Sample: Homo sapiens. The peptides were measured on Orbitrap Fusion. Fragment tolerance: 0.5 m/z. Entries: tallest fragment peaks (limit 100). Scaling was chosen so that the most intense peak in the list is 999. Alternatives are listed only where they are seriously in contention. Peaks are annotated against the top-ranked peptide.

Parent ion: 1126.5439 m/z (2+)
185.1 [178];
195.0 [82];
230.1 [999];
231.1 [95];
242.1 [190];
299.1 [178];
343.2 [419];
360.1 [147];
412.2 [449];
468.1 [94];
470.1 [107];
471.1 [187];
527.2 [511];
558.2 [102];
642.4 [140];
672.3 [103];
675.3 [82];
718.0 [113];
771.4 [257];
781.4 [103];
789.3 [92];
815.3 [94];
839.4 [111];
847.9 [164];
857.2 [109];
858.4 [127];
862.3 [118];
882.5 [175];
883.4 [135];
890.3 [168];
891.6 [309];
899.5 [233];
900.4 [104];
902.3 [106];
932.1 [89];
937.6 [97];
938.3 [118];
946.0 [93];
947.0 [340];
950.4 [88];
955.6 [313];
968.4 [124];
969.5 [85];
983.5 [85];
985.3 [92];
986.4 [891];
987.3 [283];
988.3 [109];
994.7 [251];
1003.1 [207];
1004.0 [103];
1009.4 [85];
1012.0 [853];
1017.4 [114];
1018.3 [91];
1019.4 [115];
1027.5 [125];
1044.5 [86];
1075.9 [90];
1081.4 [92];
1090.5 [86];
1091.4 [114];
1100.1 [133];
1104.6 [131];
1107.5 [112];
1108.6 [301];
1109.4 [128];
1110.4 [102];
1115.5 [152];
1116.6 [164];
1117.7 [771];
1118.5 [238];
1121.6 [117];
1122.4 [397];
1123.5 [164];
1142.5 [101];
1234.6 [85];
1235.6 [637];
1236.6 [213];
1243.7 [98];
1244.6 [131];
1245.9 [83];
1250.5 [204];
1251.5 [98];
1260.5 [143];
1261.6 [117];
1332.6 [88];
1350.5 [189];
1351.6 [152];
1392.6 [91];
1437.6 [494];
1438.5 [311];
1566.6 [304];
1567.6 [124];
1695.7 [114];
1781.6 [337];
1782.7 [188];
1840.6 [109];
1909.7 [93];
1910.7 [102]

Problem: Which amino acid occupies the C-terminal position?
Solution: Residue: arginine (R).

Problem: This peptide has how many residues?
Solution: 19 residues long.

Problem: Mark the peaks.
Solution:
230.1	b2
986.4	y8
1012.0	y17++
1117.7	precursor-H2O++
1235.6	y10
527.2	y4
1437.6	y12
412.2	y3
343.2	b3
1122.4	y9
1781.6	y15
955.6	y16++
1438.5	y12 iso1
891.6	y15++
1566.6	y13
987.3	y8 iso1
771.4	y6
899.5	y7
1236.6	y10 iso1
1350.5	y11
1782.7	y15 iso1
471.1	b4
299.1	y2
185.1	y1
847.9	y14++
1123.5	y9 iso1
1351.6	y11 iso1
1567.6	y13 iso1
1017.4	b9
902.3	b8
900.4	y7 iso1
1910.7	y16 iso1
558.2	b5
815.3	b7
1909.7	y16
1018.3	b9 iso1
1332.6	y11-H2O

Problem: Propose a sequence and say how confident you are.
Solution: TQIQSQESDLK[+8.0142]SQEDDLNR[+10.0083]
Match confidence: 99%

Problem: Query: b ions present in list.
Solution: b2, b3, b4, b5, b7, b8 and b9.

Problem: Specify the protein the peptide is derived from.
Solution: Epidermal growth factor receptor substrate 15-like 1 (EPS15L1, Q9UBC2), residues 482 to 500.

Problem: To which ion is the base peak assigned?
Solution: The peak at m/z 230.1 belongs to b2, i.e. the first 2 residues (TQ), charge 1+.

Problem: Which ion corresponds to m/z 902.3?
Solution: At m/z 902.3: b8, corresponding to the first 8 residues (TQIQSQES), charge 1+.